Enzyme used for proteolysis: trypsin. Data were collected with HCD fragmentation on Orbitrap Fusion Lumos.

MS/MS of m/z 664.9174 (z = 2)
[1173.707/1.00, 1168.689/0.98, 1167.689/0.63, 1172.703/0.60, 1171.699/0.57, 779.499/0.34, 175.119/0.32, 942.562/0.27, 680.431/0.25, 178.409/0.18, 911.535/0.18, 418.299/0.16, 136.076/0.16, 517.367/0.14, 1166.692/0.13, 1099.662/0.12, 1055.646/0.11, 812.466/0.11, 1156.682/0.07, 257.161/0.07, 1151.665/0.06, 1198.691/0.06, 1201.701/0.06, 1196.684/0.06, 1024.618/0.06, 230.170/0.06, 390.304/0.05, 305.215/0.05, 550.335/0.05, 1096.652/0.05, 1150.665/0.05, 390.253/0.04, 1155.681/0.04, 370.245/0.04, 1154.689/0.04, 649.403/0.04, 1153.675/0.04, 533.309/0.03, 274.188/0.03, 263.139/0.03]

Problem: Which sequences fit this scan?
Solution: (+304.21)-LVYVYLVR (confidence 99%)

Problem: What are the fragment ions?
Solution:
ion	m/z
b4+	779.50
y1+	175.12
b5+	942.56
b3+	680.43
y7+	911.54
b1+	418.30
Y immonium	136.08
b2+	517.37
b6+	1055.65
y6+	812.47
y2-NH3+	257.16
a1+	390.30
cleaved tag	305.22
y4+	550.34
y3-NH3+	370.25
y5+	649.40
y4-NH3+	533.31
y2+	274.19

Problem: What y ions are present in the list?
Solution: y1, y2, y4, y5, y6 and y7.